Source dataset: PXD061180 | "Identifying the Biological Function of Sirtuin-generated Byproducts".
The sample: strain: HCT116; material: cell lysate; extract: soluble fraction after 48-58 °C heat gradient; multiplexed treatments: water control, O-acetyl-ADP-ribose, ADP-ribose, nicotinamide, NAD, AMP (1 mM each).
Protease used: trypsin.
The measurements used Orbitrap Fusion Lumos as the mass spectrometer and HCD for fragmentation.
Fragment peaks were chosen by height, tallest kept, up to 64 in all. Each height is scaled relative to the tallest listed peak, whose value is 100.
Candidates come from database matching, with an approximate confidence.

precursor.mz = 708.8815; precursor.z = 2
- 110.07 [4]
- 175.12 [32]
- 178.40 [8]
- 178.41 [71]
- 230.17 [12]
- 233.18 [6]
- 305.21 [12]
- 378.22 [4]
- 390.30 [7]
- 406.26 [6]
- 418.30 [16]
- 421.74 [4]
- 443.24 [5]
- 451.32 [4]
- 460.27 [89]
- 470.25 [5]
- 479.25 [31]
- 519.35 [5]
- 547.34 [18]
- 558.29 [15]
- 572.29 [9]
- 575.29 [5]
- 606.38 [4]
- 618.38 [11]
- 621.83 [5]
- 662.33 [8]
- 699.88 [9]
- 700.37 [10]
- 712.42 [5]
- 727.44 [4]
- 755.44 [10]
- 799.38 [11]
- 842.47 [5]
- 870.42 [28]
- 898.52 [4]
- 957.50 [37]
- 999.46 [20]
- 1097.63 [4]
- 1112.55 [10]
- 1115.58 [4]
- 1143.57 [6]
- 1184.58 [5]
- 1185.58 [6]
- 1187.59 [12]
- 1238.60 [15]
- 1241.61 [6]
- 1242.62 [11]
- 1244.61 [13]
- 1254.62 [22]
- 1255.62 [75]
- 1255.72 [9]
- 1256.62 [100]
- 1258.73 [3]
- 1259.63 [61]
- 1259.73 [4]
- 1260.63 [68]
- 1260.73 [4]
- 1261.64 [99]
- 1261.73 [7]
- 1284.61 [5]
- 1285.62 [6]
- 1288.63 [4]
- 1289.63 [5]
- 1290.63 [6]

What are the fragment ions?
175.12 -> y(1) +R; 460.27 -> y(3) +WV; 575.29 -> y(4) +D; 662.33 -> y(5) +S; 799.38 -> y(6) +H; 870.42 -> y(7) +A; 999.46 -> y(8) +E; 418.30 -> b(1) +[+304.2071]-L; 547.34 -> b(2) +E; 618.38 -> b(3) +A; 755.44 -> b(4) +H; 378.22 -> b(4)++; 842.47 -> b(5) +S; 421.74 -> b(5)++; 957.50 -> b(6) +D; 479.25 -> b(6)++; 1143.57 -> b(7) +W; 572.29 -> b(7)++; 621.83 -> b(8)++ +V; 443.24 -> y(3)-NH3; 470.25 -> b(6)-H2O++; 390.30 -> a(1); 519.35 -> a(2); 727.44 -> a(4); 1115.58 -> a(7); 699.88 -> p-H2O++; 700.37 -> p-NH3++; 110.07 -> immonium H; 305.21 -> intact tag

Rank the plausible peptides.
  [+304.2071]-LEAHSDWVR, 99%

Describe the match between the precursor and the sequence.
Calculation gives m/z 708.8814, hence an error of +0.2 ppm.

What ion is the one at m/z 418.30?
The identity of the m/z 418.30 peak is b(1): the first residue (L), charge 1+.

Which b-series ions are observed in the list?
b1, b2, b3, b4, b5, b6, b7 and b8.